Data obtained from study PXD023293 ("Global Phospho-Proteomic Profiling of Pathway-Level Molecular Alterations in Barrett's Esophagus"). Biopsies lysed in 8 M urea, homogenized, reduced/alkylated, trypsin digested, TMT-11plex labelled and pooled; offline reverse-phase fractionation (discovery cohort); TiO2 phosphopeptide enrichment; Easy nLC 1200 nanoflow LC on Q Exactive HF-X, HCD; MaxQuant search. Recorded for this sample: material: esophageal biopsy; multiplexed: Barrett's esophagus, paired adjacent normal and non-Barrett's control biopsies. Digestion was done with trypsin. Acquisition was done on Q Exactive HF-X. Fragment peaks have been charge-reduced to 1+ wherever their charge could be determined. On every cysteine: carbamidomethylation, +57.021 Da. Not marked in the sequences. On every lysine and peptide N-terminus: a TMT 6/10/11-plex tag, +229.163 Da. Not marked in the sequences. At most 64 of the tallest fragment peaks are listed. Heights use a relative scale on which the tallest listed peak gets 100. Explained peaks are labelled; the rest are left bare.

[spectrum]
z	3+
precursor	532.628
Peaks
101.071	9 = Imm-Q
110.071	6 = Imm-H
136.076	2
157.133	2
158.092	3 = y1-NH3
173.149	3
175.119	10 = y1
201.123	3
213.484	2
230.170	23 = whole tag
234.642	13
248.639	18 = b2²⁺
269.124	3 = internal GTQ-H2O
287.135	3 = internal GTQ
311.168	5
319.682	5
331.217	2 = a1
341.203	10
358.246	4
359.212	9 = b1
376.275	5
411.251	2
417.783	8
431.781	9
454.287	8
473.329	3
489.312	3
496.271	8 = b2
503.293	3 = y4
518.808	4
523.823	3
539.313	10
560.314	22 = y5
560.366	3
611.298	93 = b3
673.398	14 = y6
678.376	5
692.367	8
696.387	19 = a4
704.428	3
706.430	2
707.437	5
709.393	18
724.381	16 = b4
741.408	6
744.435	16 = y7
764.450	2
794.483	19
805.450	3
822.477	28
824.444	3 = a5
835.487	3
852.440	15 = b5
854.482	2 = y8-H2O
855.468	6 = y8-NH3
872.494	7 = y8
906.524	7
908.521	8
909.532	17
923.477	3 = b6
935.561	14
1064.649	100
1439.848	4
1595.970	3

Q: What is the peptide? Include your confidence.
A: EHDIQALGTQVR 0.99

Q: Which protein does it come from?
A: Spectrin beta chain, non-erythrocytic 1 (SPTBN1, Q01082), residues 1850 to 1861.

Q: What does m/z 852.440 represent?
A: Peak at m/z 852.440, assigned b5: the first 5 residues (EHDIQ), charge 1+.

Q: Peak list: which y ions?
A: y1, y4, y5, y6, y7 and y8.

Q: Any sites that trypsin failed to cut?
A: No missed sites.